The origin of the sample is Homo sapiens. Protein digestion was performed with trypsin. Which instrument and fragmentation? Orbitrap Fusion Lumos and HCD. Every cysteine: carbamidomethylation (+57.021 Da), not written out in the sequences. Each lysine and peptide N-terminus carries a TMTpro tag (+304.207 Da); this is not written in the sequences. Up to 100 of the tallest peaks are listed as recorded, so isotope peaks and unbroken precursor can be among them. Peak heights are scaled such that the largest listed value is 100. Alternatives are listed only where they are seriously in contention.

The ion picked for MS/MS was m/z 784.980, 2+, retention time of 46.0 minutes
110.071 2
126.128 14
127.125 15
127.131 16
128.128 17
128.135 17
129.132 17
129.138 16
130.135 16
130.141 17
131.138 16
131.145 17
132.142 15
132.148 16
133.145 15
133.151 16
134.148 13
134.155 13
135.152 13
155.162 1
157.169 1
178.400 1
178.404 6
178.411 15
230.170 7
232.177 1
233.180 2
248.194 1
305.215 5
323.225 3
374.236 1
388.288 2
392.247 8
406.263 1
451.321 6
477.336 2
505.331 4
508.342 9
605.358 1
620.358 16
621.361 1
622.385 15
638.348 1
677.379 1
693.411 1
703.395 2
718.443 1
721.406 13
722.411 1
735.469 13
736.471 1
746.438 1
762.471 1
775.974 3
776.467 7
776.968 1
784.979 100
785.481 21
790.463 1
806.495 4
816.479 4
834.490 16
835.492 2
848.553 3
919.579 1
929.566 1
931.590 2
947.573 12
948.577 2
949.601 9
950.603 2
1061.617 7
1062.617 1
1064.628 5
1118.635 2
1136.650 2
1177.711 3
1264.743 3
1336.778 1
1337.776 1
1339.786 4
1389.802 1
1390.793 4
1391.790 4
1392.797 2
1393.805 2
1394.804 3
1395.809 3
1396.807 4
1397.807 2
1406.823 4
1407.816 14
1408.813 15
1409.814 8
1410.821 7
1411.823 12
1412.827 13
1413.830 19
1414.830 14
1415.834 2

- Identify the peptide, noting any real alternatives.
  SIDTIINGK
Assignment confidence: confident, 99%

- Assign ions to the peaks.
  126.128: tag reporter
127.125: tag reporter
127.131: tag reporter
128.128: tag reporter
128.135: tag reporter
129.132: tag reporter
129.138: tag reporter
130.135: tag reporter
130.141: tag reporter
131.138: tag reporter
131.145: tag reporter
132.142: tag reporter
132.148: tag reporter
133.145: tag reporter
133.151: tag reporter
134.148: tag reporter
134.155: tag reporter
135.152: tag reporter
305.215: cleaved tag
392.247: b1
451.321: y1
477.336: a2
505.331: b2
508.342: y2
605.358: y3-NH3
620.358: b3
621.361: b3 13C
622.385: y3
693.411: a4
703.395: b4-H2O
718.443: y4-NH3
721.406: b4
722.411: b4 13C
735.469: y4
736.471: y4 13C
775.974: parent-H2O++
776.467: parent-NH3++
776.968: parent-NH3++ 13C
784.979: parent++
785.481: parent++ 13C
806.495: a5
816.479: b5-H2O
834.490: b5
835.492: b5 13C
848.553: y5
919.579: a6
929.566: b6-H2O
931.590: y6-H2O
947.573: b6
948.577: b6 13C
949.601: y6
950.603: y6 13C
1061.617: b7
1062.617: b7 13C
1064.628: y7
1118.635: b8
1177.711: y8

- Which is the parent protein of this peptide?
  Glutamate--cysteine ligase catalytic subunit (GCLC, P48506), residues 519 to 527.

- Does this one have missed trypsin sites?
  There are none.

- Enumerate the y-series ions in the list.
  y1, y2, y3, y4, y5, y6, y7 and y8.